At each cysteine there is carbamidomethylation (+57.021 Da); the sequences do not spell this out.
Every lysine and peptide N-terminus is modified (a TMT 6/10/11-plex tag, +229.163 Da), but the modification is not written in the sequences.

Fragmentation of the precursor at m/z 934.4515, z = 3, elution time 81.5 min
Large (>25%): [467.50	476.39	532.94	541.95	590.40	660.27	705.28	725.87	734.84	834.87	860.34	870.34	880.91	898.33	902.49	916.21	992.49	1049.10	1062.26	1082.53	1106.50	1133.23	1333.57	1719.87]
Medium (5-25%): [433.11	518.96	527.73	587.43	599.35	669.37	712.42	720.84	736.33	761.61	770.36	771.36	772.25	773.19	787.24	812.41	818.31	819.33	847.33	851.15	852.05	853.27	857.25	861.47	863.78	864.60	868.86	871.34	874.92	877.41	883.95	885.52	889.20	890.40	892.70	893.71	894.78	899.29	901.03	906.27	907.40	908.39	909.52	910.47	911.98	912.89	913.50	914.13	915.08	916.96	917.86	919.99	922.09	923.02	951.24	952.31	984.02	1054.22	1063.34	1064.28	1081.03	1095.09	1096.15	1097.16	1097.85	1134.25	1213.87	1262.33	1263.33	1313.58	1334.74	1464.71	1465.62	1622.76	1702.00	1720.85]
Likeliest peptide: LQQHQSMPGTMAEAEDLDGGTLSR
Match probability: 99%
Precursor mass error: +0.1 ppm
Explained intensity: 49%
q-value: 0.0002
Observed mass: 2800.333 Da
Matched peaks: y9 2+ or b6-H2O 2+ 467.50 | y4 or b6 2+ 476.39 | b7 2+ 541.95 | y6 590.40 | b3 599.35 | b10 2+ 669.37 | y7 705.28 | b11 2+ 734.84 | b4 736.33 | b12 2+ 770.36 | y8 818.31 | y8 13C 819.33 | b13 2+ 834.87 | b5-NH3 847.33 | y17 2+ 860.34 | b14 2+ 870.34 | b16 2+ 992.49 | b17 2+ 1049.10 | y10 1062.26 | y10 13C 1063.34 | b7 1082.53 | b18 2+ 1106.50 | b21 2+ 1213.87 | y13 1333.57 | y13 13C 1334.74 | y14 1464.71 | y14 13C 1465.62 | y16 1622.76 | y17 1719.87 | y17 13C 1720.85

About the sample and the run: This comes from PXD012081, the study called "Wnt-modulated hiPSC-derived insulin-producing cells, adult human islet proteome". The sample was sourced from Homo sapiens. Sample details: run type: fraction series; material: hiPSC-derived pancreatic endocrine cells and adult pancreatic islets (mixed in TMT pool); extract: basic pH reversed-phase peptide fraction. The digestion used trypsin. Data were collected with CID fragmentation on Orbitrap Fusion. Fragment masses are of low resolution, good to about 0.5 m/z.